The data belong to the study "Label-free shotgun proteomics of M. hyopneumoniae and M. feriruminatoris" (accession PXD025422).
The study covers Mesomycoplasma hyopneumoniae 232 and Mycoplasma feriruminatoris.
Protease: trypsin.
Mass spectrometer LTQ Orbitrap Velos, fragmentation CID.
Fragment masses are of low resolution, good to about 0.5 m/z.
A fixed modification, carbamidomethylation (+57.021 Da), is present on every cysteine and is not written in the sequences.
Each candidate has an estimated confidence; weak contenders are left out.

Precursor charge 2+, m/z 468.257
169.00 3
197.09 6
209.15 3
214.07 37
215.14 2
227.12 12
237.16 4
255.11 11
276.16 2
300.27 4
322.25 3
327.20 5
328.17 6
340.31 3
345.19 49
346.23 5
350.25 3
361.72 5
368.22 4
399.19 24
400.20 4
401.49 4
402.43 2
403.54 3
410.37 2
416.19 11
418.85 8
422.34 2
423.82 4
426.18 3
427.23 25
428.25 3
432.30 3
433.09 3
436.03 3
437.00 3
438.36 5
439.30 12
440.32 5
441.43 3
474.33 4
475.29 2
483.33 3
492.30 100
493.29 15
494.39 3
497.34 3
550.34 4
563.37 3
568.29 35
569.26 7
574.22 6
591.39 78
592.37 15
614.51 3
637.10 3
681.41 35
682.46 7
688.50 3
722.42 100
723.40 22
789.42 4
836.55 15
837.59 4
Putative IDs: {"VNMVFPTK": "high"}
Theoretical neutral mass: 934.4946 Da
Protein match: PTS EIIA type-1 domain-containing protein (mhp629, Q5ZZS8)
Observed mass: 934.499 Da
Stretches of unproven order: F5-P6
Identified fragments:
197.09  b(2)-17
214.07  b(2)
345.19  b(3) or y(3)
416.19  a(4)
426.18  b(4)-18
427.23  b(4)-17
428.25  b(4)-17 13C
474.33  y(4)-18
492.30  y(4)
493.29  y(4) 13C
563.37  a(5)
591.39  y(5)
592.37  y(5) 13C
688.50  b(6)
722.42  y(6)
723.40  y(6) 13C
789.42  b(7)
836.55  y(7)
837.59  y(7) 13C